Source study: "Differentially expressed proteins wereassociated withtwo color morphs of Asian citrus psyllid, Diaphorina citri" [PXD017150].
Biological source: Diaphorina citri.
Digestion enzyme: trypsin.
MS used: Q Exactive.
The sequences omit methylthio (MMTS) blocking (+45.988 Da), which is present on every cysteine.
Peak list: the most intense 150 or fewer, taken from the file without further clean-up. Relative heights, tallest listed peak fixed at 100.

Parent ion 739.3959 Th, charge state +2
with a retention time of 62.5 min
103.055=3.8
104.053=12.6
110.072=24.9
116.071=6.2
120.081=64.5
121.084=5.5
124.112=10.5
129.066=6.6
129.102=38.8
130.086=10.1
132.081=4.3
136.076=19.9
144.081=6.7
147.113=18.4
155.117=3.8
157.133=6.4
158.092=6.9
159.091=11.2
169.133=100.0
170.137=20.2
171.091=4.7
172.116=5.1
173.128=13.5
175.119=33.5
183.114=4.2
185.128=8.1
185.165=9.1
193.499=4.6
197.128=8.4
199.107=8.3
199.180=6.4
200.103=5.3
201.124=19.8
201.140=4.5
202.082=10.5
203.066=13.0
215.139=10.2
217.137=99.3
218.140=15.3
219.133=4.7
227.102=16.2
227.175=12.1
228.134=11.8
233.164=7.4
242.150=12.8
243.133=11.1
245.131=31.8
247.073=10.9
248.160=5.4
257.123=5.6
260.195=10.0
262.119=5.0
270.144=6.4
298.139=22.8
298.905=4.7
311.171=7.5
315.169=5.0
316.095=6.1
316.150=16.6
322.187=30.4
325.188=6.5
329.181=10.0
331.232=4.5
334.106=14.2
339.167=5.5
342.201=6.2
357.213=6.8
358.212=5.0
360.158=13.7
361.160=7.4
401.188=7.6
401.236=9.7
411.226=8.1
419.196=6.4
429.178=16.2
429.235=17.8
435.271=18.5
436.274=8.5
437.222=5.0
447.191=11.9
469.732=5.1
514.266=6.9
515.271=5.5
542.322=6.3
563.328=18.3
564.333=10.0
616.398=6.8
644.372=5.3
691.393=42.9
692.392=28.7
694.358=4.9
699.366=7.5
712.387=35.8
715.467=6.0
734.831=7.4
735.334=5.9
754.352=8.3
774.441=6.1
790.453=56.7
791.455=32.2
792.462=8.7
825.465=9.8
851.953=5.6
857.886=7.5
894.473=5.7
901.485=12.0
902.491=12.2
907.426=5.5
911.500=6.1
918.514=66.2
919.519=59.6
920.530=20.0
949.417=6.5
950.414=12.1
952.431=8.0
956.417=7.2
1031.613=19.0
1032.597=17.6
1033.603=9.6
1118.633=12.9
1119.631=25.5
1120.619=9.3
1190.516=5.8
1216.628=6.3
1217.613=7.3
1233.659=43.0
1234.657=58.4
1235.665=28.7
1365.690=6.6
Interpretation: LMDSLQVQQLFR
Probability correct: 0.99
Also possible: nothing close
Molecular formula: C65H108N18O19S
Calculated mass: 1476.7759 Da
Matched intensity: 51%
Taxon: Diaphorina citri
Precursor neutral mass: 1476.777 Da
Assigned peaks: 175.119 y1 | 322.187 y2 | 435.271 y3 | 563.328 y4 | 691.393 y5 | 790.453 y6 | 918.514 y7 | 1118.633 y9 | 1233.659 y10 | 245.131 b2 | 360.158 b3 | 447.191 b4 | 158.092 y1-NH3 | 901.485 y7-NH3 | 1216.628 y10-NH3 | 429.178 b4-H2O | 217.137 a2 | 419.196 a4 | 298.139 int. DSL-H2O | 311.171 int. SLQ-H2O | 316.095 int. MDS-H2O | 316.150 int. DSL | 329.181 int. SLQ | 334.106 int. MDS | 104.053 immonium M | 120.081 immonium F | 121.084 immonium F 13C | 218.140 a2 13C | 361.160 b3 13C | 436.274 y3 13C | 564.333 y4 13C | 692.392 y5 13C | 791.455 y6 13C | 792.462 y6 13C2 | 902.491 y7-NH3 13C | 919.519 y7 13C | 920.530 y7 13C2 | 1234.657 y10 13C | 1235.665 y10 13C2